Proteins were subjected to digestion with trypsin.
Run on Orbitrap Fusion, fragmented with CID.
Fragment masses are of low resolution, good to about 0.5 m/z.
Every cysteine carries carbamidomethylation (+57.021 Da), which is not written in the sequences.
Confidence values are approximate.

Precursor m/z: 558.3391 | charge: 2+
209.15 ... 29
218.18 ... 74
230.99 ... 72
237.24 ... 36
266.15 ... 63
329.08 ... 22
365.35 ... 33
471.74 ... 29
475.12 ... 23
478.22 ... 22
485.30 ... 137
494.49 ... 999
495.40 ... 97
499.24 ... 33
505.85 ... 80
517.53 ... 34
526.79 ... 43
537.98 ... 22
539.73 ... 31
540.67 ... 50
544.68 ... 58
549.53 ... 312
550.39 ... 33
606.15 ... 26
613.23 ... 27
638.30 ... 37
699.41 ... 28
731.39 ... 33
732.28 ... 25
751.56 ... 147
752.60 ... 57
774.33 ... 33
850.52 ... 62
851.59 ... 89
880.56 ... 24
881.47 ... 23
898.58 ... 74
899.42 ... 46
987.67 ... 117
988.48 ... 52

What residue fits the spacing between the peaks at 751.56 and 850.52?
Spacing 98.96 -> valine (V), residue mass 99.07.

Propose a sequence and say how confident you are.
KHVIYKEAK (confident, 99%)

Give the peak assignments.
218.18 [y2], 266.15 [b2], 365.35 [b3], 478.22 [b4], 485.30 [b8²⁺ or y8-H2O²⁺], 494.49 [y8²⁺], 549.53 [precursor-H2O²⁺], 638.30 [y5], 751.56 [y6], 850.52 [y7], 880.56 [b7-H2O], 898.58 [b7], 899.42 [b7 isotope], 987.67 [y8], 988.48 [y8 isotope]